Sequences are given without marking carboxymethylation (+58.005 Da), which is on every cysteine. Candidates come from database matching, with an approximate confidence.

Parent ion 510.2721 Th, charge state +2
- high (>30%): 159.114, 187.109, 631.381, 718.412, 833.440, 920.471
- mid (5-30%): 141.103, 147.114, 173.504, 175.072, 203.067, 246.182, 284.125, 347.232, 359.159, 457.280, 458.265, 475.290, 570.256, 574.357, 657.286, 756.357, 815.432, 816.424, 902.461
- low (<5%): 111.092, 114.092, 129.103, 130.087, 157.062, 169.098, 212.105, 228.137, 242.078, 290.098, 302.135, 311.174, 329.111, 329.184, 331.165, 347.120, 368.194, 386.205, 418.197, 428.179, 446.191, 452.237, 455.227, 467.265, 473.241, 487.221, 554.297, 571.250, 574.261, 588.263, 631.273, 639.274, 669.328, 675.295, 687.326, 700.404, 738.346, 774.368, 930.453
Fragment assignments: 129.103 y(1)-H2O; 130.087 y(1)-NH3; 147.114 y(1); 159.114 a(2); 169.098 b(2)-H2O; 175.072 internal-SN(+0.98)-CO; 187.109 b(2); 203.067 internal-SN(+0.98); 228.137 internal-VQ; 246.182 y(2); 284.125 b(3)-H2O; 290.098 internal-SN(+0.98)S; 302.135 b(3); 311.174 internal-VQT-H2O; 329.184 internal-VQT; 347.120 internal-SN(+0.98)SG; 347.232 y(3); 359.159 internal-N(+0.98)SGV; 386.205 internal-GVQT; 418.197 a(5); 428.179 b(5)-H2O; 446.191 b(5); 457.280 y(4)-H2O; 458.265 y(4)-NH3; 475.290 y(4); 574.357 y(5); 631.381 y(6); 700.404 y(7)-H2O; 718.412 y(7); 756.357 b(8)-H2O; 774.368 b(8); 815.432 y(8)-H2O; 833.440 y(8); 902.461 y(9)-H2O; 920.471 y(9)
Proposed peptide: VSN(+0.98)SGVQTVK
Certainty: 0.99
Mass error: +0.2 ppm; Backbone bonds with an ion: 9 of 9; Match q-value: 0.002; Neutral mass: 1018.530 Da; Order not fixed by the main ion series: none

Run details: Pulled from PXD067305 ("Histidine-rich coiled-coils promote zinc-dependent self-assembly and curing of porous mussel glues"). Taxon: Mytilus edulis. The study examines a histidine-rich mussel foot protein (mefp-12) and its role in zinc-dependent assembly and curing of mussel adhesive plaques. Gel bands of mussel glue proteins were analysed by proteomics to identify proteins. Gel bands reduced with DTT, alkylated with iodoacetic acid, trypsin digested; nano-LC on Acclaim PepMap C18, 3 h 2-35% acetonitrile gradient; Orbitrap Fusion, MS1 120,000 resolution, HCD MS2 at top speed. Peptides were produced with trypsin as the protease. Source instrument: Orbitrap Fusion.